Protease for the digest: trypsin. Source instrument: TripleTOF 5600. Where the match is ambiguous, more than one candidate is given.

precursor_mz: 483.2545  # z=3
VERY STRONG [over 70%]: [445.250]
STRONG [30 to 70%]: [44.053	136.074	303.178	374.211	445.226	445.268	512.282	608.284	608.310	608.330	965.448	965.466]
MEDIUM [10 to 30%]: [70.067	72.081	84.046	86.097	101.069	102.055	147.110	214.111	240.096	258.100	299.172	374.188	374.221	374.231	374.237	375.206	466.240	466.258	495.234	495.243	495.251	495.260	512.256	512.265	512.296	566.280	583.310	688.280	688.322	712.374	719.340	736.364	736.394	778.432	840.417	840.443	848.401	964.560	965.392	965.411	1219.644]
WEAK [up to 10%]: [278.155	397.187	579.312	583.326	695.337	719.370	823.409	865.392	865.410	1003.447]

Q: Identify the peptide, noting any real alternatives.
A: QAVNVAEQYAAGAR
Confidence: 99%

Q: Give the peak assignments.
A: {"Imm-V": 72.081, "Imm-E-18": 84.046, "a1": 101.069, "Imm-E": 102.055, "Imm-Y": 136.074, "b3": 299.172, "y3": 303.178, "y4": 374.211, "y5": 445.250, "b5-17": 495.260, "b5": 512.282, "b6-17": 566.280, "b6": 583.326, "y6": 608.310, "b7-17": 695.337, "b7": 712.374, "y7-17": 719.340, "y7": 736.364, "b8-17": 823.409, "b8": 840.417, "y8-17": 848.401, "y8": 865.410, "b9": 1003.447}

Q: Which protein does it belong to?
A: Dihydroorotase (pyrC, A5VHS2, Limosilactobacillus reuteri), residues 135 to 148.